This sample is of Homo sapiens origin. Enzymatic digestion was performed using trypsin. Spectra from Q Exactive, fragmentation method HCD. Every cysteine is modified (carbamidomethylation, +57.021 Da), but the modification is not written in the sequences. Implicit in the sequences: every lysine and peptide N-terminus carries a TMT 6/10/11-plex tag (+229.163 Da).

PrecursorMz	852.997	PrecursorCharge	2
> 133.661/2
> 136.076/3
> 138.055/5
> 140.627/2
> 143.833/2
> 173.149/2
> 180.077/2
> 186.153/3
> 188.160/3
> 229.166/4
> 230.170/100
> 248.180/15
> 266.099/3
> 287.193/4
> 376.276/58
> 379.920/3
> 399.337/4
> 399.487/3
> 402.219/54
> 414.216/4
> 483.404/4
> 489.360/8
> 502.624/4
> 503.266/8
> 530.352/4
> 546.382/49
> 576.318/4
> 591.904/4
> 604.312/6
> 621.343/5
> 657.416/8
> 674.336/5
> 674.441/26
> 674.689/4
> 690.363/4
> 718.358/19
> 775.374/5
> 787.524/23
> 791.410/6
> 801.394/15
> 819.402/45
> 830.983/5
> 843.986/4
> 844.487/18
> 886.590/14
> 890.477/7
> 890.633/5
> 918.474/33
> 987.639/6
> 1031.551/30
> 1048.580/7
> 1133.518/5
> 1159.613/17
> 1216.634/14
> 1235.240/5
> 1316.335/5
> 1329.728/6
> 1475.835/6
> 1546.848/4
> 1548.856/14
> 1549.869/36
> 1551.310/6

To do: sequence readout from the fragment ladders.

Precursor neutral mass is 1703.979 Da (m/z 852.997, charge state 2+).

Series: y; read from: C-terminus; start: water plus a proton (19.018):
y1 376.276: +357.258 = K(+229.16)
y2 489.360: +113.084 = L/I
y3 546.382: +57.022 = G
y4 674.441: +128.059 = Q
y5 787.524: +113.083 = L/I
y6 886.590: +99.066 = V
y7 987.639: +101.049 = T
From the end of the y ladder to the whole peptide (MH+): 717.35 = an unassigned stretch

Reading from the N-terminal end, the b series starts at a proton (1.007):
b1 287.193: +286.186 = G with the terminal +229.16
b2 402.219: +115.026 = D
b3 503.266: +101.047 = T
b4 604.312: +101.046 = T
b5 718.358: +114.046 = N
b6 819.402: +101.044 = T
b7 918.474: +99.072 = V
b8 1031.551: +113.077 = L/I
b9 1159.613: +128.062 = Q
b10 1216.634: +57.021 = G
b11 1329.728: +113.094 = L/I
What is left from the last b ion to MH+ less water: 357.25 = K(+229.16)

Record: peptide GDTTNTVLQGLK, matched; mass 1703.982 Da, calculated. The ladders do not distinguish L from I.

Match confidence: very high
Assignments: 376.276 [y1], 489.360 [y2], 546.382 [y3], 674.441 [y4], 787.524 [y5], 886.590 [y6], 987.639 [y7], 287.193 [b1], 402.219 [b2], 503.266 [b3], 604.312 [b4], 718.358 [b5], 819.402 [b6], 918.474 [b7], 1031.551 [b8], 1159.613 [b9], 1216.634 [b10], 1329.728 [b11], 657.416 [y4-NH3], 801.394 [b6-H2O], 576.318 [a4], 690.363 [a5], 791.410 [a6], 890.477 [a7], 843.986 [precursor-H2O++], 844.487 [precursor-NH3++], 230.170 [whole tag]